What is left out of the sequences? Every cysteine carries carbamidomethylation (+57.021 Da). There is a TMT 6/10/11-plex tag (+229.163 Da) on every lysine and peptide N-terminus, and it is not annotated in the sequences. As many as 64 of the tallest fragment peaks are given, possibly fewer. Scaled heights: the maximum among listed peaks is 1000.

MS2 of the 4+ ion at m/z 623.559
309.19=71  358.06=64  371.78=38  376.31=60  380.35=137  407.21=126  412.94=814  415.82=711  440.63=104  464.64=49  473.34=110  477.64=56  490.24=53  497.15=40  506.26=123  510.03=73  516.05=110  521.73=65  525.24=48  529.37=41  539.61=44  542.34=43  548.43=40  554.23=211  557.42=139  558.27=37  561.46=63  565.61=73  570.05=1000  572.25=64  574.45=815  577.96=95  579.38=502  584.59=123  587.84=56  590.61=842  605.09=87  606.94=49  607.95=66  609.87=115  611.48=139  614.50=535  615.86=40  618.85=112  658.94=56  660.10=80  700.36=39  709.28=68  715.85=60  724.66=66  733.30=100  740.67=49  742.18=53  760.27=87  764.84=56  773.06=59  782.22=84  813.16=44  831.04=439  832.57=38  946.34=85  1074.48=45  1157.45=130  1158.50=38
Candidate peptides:
#1 WDQTADQT[+79.9663]PGAT[+79.9663]PKK	0.95
PTMs: phosphorylation on T8 and phosphorylation on T12
Elemental formula: C95[13C]12H172N23[15N]3O37P2
Theoretical neutral mass: 2490.2166 Da
Bond coverage: 8 of 14
Species: Homo sapiens
Measured neutral mass: 2490.207 Da
Order not shown by the fragments: W1-Q3, P9-A11, T12-P13
Marked peaks: 412.94 is y7+++, 415.82 is y3++ or b1, 440.63 is y8-H3PO4+++, 473.34 is y8+++, 506.26 is y4++, 516.05 is y9+++, 554.23 is y10+++, 570.05 is y6++ or y7-H3PO4++, 577.96 is y11+++, 579.38 is b8-H3PO4++, 609.87 is y7-H2O++, 611.48 is y12+++, 709.28 is y8++, 733.30 is y2, 740.67 is b11++, 742.18 is b4-H2O, 760.27 is b4, 782.22 is b12-H3PO4++ or y10-H3PO4++, 946.34 is b6, 1074.48 is b7, 1157.45 is b8-H3PO4, 1158.50 is b8-H3PO4 13C

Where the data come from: The sample derives from Homo sapiens. Experimental condition: strain: HEK293T; material: cells; extract: phosphopeptide enrichment (Fe-NTA); fraction: 5. Digestion: trypsin. Tandem mass spectra were obtained on Orbitrap Fusion Lumos by means of CID fragmentation. Fragment m/z values are accurate only to about 0.5.